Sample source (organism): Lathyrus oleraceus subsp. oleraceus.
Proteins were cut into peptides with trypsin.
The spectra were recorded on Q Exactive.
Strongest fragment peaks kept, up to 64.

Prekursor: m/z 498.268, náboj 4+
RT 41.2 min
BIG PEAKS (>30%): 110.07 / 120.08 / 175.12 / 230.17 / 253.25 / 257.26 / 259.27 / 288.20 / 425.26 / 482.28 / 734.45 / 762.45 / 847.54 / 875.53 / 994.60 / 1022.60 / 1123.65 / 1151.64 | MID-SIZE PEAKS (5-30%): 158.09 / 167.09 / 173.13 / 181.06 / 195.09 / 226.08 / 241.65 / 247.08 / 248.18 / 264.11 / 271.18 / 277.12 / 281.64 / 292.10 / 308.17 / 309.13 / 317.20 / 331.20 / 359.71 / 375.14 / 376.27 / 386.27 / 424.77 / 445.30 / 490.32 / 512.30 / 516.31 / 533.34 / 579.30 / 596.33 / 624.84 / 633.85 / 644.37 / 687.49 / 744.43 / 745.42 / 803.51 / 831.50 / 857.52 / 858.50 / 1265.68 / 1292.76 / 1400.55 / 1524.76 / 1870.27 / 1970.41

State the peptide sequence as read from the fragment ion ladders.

The neutral mass calculated from the precursor m/z 498.268 and charge 4+ is 1989.043 Da.

y series, C-terminal residue first, counted from water plus a proton (19.018):
y1 175.12: +156.10 = R
y2 288.20: +113.08 = L/I
y3 425.26: +137.06 = H
y4 482.28: +57.02 = G
y5 596.33: +114.05 = N
Delta mass, final y ion to intact peptide (MH+): 1393.72 = a stretch that the mass alone does not identify

b ladder (N-terminus first), start = proton (1.007):
b1 386.27: +385.26 = R with the terminal +229.16
b2 533.34: +147.07 = F
b4 762.45: +229.11 = maybe Q + T; order not shown
b5 875.53: +113.08 = L/I
b6 1022.60: +147.07 = F
b7 1151.64: +129.04 = E
b8 1265.68: +114.04 = N

The complement of y 596.33 lies 129.05 from b 1265.68: E

Together the steps give (+229.16)-RF<229.11>LFENENGHLR, with each open stretch written as its mass. Leu and Ile weigh the same, so both are written L.

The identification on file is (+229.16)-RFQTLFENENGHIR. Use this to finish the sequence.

Gap 229.11 -> QT (229.106)
The peptide's calculated mass is 1989.038 Da.

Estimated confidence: firm, 99%
Fragment assignments: Imm-H at 110.07, Imm-F at 120.08, y1-NH3 at 158.09, internal GH-CO at 167.09, y1 at 175.12, internal GH at 195.09, cleaved tag at 230.17, y4^2 at 241.65, y2-NH3 at 271.18, internal FE at 277.12, y2 at 288.20, internal GHI at 308.17, internal NGH at 309.13, b3^2 at 331.20, b1 at 386.27, y3 at 425.26, y4 at 482.28, b2-NH3 at 516.31, b2 at 533.34, y5-NH3 at 579.30, y5 at 596.33, b8-NH3^2 at 624.84, b3-NH3 at 644.37, a4 at 734.45, b4-H2O at 744.43, b4-NH3 at 745.42, b4 at 762.45, a5 at 847.54, b5-H2O at 857.52, b5-NH3 at 858.50, b5 at 875.53, a6 at 994.60, b6 at 1022.60, a7 at 1123.65, b7 at 1151.64, b8 at 1265.68